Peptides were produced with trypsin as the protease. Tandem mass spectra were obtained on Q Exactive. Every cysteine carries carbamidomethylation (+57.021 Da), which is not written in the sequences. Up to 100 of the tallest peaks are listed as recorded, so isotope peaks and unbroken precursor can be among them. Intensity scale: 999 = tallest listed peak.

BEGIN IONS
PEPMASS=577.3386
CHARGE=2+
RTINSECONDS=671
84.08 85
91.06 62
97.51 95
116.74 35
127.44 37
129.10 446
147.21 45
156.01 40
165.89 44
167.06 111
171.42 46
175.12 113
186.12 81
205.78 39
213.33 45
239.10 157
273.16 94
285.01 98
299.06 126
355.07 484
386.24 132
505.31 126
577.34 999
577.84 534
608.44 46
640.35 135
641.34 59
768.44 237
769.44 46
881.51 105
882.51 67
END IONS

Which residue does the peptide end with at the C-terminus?
Arginine, R.

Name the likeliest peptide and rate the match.
#1 SGKIKSSYKR, probability 99%

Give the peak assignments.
{"577.34": "p++", "577.84": "p++ 13C", "768.44": "y(6)", "640.35": "y(5)", "386.24": "b(4)", "505.31": "y(8)++", "175.12": "y(1)", "881.51": "y(7)", "273.16": "b(3)", "84.08": "Imm-K-NH3", "882.51": "y(7) 13C", "769.44": "y(6) 13C"}

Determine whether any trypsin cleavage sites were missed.
Missed sites: 3, after K3, K5 and K9.